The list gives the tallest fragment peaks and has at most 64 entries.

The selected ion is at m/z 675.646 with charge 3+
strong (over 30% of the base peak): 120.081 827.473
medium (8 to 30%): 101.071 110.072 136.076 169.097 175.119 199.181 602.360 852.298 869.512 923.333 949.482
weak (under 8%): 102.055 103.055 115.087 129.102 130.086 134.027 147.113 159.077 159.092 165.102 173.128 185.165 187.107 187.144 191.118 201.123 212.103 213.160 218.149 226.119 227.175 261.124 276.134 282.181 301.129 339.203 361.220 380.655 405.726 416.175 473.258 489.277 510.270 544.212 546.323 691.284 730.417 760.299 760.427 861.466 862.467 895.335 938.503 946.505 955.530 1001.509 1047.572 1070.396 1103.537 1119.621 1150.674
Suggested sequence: HYN(+0.98)EFC(+57.02)AFQPQIQSVR [55%]
Peak assignments: [(101.071, "imm. Q"), (102.055, "imm. E"), (110.072, "imm. H"), (120.081, "imm. F"), (136.076, "imm. Y"), (169.097, "internal SV-H2O"), (175.119, "y1+"), (187.107, "internal SV"), (226.119, "internal QP"), (276.134, "internal FQ"), (301.129, "b2+"), (339.203, "internal PQI"), (361.220, "y3+"), (405.726, "y7-NH3++"), (489.277, "y4+"), (602.360, "y5+"), (730.417, "y6+"), (827.473, "y7+"), (852.298, "b6+"), (895.335, "a7+"), (923.333, "b7+"), (938.503, "y8-NH3+"), (955.530, "y8+"), (1070.396, "b8+")]

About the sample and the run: Origin (species): Danio rerio. Recorded for this sample: material: larval heads. The enzyme used for digestion was trypsin. Instrument = Q Exactive. These are deconvoluted peaks, so an ion of higher charge, the precursor included, can appear at its 1+ m/z.